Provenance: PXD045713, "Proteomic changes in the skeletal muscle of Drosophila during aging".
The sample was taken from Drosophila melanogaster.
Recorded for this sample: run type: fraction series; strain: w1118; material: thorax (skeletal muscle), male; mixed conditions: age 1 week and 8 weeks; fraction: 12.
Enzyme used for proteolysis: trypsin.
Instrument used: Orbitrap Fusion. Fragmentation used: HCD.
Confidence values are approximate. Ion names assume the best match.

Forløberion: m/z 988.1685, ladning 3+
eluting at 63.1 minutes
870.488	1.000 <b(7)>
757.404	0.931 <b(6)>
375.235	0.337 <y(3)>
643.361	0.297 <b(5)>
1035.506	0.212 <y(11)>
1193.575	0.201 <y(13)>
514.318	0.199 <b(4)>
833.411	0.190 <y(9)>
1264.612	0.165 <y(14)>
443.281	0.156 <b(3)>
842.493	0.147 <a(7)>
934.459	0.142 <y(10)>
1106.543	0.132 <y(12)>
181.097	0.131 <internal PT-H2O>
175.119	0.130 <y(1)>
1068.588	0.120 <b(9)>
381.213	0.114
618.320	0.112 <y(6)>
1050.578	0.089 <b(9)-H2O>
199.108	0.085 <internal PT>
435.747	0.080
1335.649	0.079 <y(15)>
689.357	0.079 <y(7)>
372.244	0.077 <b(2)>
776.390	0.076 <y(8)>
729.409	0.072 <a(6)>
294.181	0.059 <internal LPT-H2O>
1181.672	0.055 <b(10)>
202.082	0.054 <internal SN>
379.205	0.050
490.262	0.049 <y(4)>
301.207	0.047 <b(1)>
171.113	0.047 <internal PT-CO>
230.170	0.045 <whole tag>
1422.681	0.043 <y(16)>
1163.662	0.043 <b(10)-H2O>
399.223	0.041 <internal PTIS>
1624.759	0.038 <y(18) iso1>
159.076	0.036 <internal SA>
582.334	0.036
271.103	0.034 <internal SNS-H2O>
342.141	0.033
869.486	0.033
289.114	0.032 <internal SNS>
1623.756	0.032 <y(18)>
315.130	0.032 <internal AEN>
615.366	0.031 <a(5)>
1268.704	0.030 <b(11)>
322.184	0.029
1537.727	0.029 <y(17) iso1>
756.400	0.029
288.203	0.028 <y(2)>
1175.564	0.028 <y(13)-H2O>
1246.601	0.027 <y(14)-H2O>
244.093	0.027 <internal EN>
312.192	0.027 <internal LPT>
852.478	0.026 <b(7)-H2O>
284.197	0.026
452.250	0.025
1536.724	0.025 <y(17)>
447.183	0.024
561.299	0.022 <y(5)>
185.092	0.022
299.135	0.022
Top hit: [+229.1629]-AAAAENLPTISASNSAASATTGSAGADSLR - secure
Modifications: a TMT 6/10/11-plex tag on the N-terminus | Formula: C118[13C]4H205N36[15N]O48 | Error: -0.2 ppm | Explained intensity: 92% | Bond coverage: 28 of 29 | Protein: GH05942p (DmTOM1, Q9VSZ1) | Protein positions: 499-528